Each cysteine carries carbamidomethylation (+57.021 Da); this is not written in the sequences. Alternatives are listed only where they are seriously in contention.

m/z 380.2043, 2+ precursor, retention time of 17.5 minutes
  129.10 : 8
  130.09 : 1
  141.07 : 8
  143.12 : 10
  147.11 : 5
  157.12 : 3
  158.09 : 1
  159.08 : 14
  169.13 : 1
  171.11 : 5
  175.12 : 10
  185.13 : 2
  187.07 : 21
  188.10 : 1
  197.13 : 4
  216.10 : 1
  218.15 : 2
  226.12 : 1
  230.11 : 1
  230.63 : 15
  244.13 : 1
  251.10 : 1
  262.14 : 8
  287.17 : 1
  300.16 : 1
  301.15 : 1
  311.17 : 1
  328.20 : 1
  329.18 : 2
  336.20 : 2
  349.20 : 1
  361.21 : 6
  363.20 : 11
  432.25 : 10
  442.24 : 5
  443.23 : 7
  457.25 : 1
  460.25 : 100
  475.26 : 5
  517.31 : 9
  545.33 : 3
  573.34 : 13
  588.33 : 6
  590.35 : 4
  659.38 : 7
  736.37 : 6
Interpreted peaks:
m/z 175.12: y1
m/z 363.20: y3
m/z 460.25: y4
m/z 230.63: y4++
m/z 573.34: y5
m/z 287.17: y5++
m/z 187.07: b2
m/z 300.16: b3
m/z 158.09: y1-NH3
m/z 442.24: y4-H2O
m/z 443.23: y4-NH3
m/z 159.08: a2
Ranking:
#1 GEIPSTR [very high, 98%]
Modifications: none; Share of listed intensity explained: 60%; Backbone bonds with an ion: 4 of 6; Species: Brucella abortus

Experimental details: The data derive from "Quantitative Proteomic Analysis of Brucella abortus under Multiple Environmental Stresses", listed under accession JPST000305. Sample species: Brucella abortus. Experimental condition: strain: 104-M; material: cells. Protease: trypsin. Measured on Q Exactive.